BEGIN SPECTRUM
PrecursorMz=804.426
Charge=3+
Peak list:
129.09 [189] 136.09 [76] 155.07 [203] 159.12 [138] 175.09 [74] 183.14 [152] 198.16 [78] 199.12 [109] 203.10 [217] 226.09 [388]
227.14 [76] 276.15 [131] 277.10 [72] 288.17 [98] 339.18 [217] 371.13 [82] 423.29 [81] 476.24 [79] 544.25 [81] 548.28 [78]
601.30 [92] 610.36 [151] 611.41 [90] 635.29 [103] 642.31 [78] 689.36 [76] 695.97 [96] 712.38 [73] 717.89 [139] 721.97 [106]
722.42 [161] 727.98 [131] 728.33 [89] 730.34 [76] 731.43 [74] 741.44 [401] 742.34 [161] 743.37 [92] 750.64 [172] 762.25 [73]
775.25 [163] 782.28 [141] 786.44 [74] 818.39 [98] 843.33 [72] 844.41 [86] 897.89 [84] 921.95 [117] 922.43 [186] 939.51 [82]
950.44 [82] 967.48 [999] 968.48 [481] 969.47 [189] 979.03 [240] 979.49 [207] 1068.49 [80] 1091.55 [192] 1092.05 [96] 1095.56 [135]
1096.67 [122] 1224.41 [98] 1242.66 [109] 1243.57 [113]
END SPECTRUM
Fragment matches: y1 = 175.09, a2 = 203.10, y2 = 288.17, y9++ = 548.28, y12++ = 721.97, y19+++ = 727.98, y6 = 741.44, y6 isotope = 742.34, b14-H2O++ = 762.25, y13++ = 786.44, y14++ = 844.41, y16++ = 922.43, b17-H2O++ = 939.51, y8-NH3 = 950.44, y8 = 967.48, y8 isotope = 968.48, y19++ = 1091.55, y9 = 1095.56, y10 = 1242.66
Putative peptide: VMPQLGVDESLFKPEPQVELR
Certainty: 99%
Other contenders: none found
Chemical formula: C108H175N27O33S | Share of listed intensity explained: 40% | Bonds covered: 11 of 20 | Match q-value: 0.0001 | Protein match: Glycosyl transferase, group 1 (Tery_1099, Q116W0) | Position in protein: 172-192 | Protein's organism: Trichodesmium erythraeum

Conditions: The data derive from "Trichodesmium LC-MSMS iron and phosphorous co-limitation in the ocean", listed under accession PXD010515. The material is from Trichodesmium erythraeum IMS101. Sample conditions: strain: IMS101. Digestion of the proteins employed trypsin. Data acquired on Orbitrap Fusion. MS2 resolution: low (0.5 m/z tolerance).